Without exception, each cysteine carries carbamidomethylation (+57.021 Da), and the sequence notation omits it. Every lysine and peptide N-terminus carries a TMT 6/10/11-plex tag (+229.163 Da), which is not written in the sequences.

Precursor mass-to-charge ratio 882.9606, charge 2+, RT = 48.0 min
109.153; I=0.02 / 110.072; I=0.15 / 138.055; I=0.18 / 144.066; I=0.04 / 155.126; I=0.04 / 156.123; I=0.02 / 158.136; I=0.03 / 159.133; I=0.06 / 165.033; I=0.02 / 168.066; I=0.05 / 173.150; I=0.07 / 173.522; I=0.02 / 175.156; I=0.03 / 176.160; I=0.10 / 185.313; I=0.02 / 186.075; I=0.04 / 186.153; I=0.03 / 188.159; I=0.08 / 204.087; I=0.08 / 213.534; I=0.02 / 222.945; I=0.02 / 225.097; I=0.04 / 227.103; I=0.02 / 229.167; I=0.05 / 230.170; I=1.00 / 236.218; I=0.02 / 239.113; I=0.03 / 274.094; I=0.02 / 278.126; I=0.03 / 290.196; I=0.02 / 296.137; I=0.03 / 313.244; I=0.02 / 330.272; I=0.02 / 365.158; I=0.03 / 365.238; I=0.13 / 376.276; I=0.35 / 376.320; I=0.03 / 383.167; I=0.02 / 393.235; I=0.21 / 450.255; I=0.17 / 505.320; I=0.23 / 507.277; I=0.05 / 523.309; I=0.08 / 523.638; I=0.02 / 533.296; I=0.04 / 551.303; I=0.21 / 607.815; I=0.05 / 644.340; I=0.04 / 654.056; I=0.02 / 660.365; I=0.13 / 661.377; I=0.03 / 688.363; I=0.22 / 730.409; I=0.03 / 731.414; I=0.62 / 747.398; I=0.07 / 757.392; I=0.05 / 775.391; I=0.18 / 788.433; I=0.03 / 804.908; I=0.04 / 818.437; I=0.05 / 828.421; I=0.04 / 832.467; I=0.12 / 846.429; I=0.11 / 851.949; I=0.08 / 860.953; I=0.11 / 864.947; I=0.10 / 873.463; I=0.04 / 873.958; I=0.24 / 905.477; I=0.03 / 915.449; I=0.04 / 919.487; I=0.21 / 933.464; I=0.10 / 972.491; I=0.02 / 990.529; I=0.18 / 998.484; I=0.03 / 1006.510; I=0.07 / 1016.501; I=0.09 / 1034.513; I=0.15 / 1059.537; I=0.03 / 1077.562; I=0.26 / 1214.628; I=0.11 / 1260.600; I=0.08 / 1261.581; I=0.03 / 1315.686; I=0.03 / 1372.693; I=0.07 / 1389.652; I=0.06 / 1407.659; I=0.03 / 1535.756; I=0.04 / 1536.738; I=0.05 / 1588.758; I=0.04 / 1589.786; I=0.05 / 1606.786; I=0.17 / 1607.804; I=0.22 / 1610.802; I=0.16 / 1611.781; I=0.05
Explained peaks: 230.170 (cleaved tag), 731.414 (y4), 376.276 (y1), 1077.562 (y8), 873.958 (precursor-H2O++), 505.320 (y2), 688.363 (b4), 919.487 (y6), 393.235 (b1), 551.303 (b3), 775.391 (b5), 990.529 (y7), 450.255 (b2), 1034.513 (b8), 110.072 (imm(H)), 365.238 (a1), 660.365 (a4), 832.467 (y5), 1214.628 (y9), 846.429 (b6), 933.464 (b7), 1016.501 (b8-H2O), 1260.600 (b10), 523.309 (a3), 747.398 (a5), 1372.693 (y11), 1006.510 (a8), 1389.652 (b11), 607.815 (y9++), 818.437 (a6), 757.392 (b5-H2O), 828.421 (b6-H2O), 915.449 (b7-H2O), 225.097 (int HS), 533.296 (b3-H2O), 296.137 (int GTH), 278.126 (int GTH-H2O), 239.113 (int TH), 383.167 (int GTHS), 227.103 (int PE)
Candidate sequences:
- YGTHSASTPEEK, 0.99
Mods: only the fixed ones
Molecular formula: C71[13C]8H123N17[15N]2O26
Calculated mass: 1763.9096 Da
Share of listed intensity explained: 69%
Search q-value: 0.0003
Residues the ladder does not order: P9-E10

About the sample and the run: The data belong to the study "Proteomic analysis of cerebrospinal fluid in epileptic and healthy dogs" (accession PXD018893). Sample from Canis lupus familiaris. Sample conditions: material: cerebrospinal fluid. Proteins were cut into peptides with trypsin. Acquired on Q Exactive Plus.